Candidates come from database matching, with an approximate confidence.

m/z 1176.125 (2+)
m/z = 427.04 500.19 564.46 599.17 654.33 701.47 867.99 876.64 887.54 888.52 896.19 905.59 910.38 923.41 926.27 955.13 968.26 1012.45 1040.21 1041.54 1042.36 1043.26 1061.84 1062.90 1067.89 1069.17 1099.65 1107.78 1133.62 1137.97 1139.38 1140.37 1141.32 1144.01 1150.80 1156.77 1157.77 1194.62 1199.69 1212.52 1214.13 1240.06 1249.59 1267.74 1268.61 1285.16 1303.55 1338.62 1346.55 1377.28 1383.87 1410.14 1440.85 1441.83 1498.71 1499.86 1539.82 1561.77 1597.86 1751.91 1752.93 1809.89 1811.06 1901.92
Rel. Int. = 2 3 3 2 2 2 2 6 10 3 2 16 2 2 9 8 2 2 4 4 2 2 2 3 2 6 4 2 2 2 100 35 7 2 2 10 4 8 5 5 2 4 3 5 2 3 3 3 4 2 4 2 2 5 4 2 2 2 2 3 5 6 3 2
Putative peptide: VDIDVPDVDVQGPDWHLK[+304.2071]
Conf.: secure, 99%
Share of listed intensity explained: 25% | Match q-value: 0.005 | Species: Homo sapiens | Precursor neutral mass: 2350.235 Da | Stretches of unproven order: V1-D2, I3-D4, P6-V8, V10-Q11, P13-D14, L17-K18
What each peak is: 564.46 y2, 701.47 y3, 887.54 y4, 1099.65 y6, 1156.77 y7, 1383.87 y9, 1498.71 y10, 1809.89 y13, 905.59 y13++, 955.13 y14++, 1069.17 y16++, 1267.74 y8-NH3, 888.52 y4 iso1, 1157.77 y7 iso1, 1268.61 y8-NH3 iso1, 1499.86 y10 iso1, 1811.06 y13 iso1

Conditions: The sample was prepared from Homo sapiens. Recorded for this sample: strain: HEK293A; material: cells; extract: streptavidin pulldown of biotinylated proteins; multiplexed conditions: Galphaq(Q209L)-TurboID, Galphaq(wild type)-TurboID, TurboID-CaaX control. Proteins were digested with trypsin. Run on Orbitrap Fusion, fragmented with CID. Fragment masses are of low resolution, good to about 0.5 m/z.